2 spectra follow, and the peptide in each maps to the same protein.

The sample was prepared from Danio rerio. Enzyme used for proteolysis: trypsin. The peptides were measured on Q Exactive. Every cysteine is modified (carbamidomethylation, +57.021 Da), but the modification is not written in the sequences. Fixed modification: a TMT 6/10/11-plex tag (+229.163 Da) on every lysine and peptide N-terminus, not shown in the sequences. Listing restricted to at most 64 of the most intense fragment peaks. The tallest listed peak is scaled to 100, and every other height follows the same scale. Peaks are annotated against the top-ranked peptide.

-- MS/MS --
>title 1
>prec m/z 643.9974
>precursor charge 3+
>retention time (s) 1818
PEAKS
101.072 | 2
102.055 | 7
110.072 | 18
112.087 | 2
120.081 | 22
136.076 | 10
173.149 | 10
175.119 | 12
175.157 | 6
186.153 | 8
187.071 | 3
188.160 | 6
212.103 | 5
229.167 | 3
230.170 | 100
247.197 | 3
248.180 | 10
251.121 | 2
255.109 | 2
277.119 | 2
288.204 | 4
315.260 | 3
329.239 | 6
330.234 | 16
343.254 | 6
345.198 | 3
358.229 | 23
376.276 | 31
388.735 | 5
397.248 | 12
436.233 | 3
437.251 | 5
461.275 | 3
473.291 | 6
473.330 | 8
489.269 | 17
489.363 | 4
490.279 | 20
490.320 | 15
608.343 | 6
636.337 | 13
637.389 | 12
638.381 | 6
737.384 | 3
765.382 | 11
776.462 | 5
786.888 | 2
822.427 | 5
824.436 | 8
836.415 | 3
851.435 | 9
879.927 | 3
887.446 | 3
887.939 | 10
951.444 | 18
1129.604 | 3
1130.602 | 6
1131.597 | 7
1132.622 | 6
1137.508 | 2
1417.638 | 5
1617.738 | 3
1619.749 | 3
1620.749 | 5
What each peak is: 376.28 y1, 490.32 y2, 637.39 y3, 397.25 y4 2+, 490.28 y6 2+, 786.89 y11 2+, 358.23 b1, 489.27 b2, 636.34 b3, 765.38 b4, 836.42 b5, 951.44 b6, 1137.51 b8, 473.29 y2-NH3, 776.46 y4-NH3, 388.74 y4-NH3 2+, 330.23 a1, 461.28 a2, 608.34 a3, 737.38 a4, 187.07 internal AD, 277.12 internal FE, 101.07 imm. Q, 102.06 imm. E, 112.09 imm. R-NH3, 120.08 imm. F, 230.17 intact tag
Best match: QMFEADADRFNK
Confidence: secure, 99%
Could also be: none

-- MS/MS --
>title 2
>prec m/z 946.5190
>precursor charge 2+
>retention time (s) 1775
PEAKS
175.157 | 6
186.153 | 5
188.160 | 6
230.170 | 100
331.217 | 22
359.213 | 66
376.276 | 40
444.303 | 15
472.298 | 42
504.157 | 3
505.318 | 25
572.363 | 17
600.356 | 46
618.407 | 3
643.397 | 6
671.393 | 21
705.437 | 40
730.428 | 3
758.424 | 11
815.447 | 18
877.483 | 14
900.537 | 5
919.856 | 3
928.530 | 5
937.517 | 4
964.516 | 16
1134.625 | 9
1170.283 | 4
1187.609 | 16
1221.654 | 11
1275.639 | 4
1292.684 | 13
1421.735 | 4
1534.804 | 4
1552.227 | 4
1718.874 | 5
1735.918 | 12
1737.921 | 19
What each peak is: 376.28 y1, 505.32 y2, 618.41 y3, 705.44 y4, 877.48 y6, 964.52 y7, 1134.63 y9, 1221.65 y10, 1292.68 y11, 359.21 b1, 472.30 b2, 600.36 b3, 671.39 b4, 758.42 b5, 815.45 b6, 928.53 b7, 1187.61 b10, 331.22 a1, 444.30 a2, 572.36 a3, 643.40 a4, 730.43 a5, 900.54 a7, 937.52 precursor-H2O 2+, 230.17 intact tag
Best match: ELQASGLSGDSLEK
Confidence: secure, 99%
Could also be: none

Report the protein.
Glucose-6-phosphate isomerase (gpia, A0A8M1PDD1).

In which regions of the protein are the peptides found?
QMFEADADRFNK (27-38), ELQASGLSGDSLEK (447-460).

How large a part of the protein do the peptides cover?
26 of 553 residues (5%).